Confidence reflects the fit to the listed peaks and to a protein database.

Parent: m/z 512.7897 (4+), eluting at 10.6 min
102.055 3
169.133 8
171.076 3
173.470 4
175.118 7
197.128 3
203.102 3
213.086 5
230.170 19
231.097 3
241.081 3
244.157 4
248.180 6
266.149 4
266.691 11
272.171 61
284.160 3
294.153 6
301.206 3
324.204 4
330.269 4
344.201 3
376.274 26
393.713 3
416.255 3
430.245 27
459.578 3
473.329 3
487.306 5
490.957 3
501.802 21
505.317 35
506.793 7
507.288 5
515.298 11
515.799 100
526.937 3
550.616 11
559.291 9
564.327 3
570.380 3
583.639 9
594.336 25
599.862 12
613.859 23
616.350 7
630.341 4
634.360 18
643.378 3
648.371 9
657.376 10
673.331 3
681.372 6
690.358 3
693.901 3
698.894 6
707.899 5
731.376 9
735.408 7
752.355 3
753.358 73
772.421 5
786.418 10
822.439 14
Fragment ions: y1 +K(tmt) (376.274); y2 +E (505.317); y3 +E (634.360); y4 +T (735.408); y5 +S (822.439); b1 +(tmt)-A (301.206); b2 +E (430.245); b3 +E (559.291); b4 +N (673.331); b5++ +K(tmt) (515.799); b6++ +P (564.327); b7++ +V (613.859); b8++ +S (657.376); b9++ +T (707.899); b10++ +E (772.421); y2-H2O (487.306); y2-H2O++ (244.157); y3-H2O (616.350); b5-H2O++ (506.793); b5-NH3++ (507.288); b8-H2O++ (648.371); b9-H2O++ (698.894); int PV-CO (169.133); int PV (197.128); int TE-CO (203.102); int TE-H2O (213.086); int TE (231.097); int PVS-H2O (266.149); int PVS (284.160); immonium E (102.055); intact tag (230.170)
Candidates, best first:
  (tmt)-AEENK(tmt)PVSTEEK(tmt), very high, 99%
PTMs: a TMT 6/10/11-plex tag on the N-terminus, a TMT 6/10/11-plex tag on K5 and a TMT 6/10/11-plex tag on K12
Monoisotopic mass: 2047.1406 Da
Backbone bonds with an ion: 11 of 11
Protein match: peptidylprolyl isomerase (CTHT_0046150, G0S9J9)
Order taken from the database: none

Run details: organism=Thermochaetoides thermophila. Sample conditions: strain: CGMCC 3.17990; material: mycelium; medium: CCM medium; time: 3 days growth; temperature: 30, 50 and 55 °C mixed in one TMT set; fraction: 4. Digestion protease: trypsin. The spectra come from Q Exactive Plus, and fragmentation was by HCD.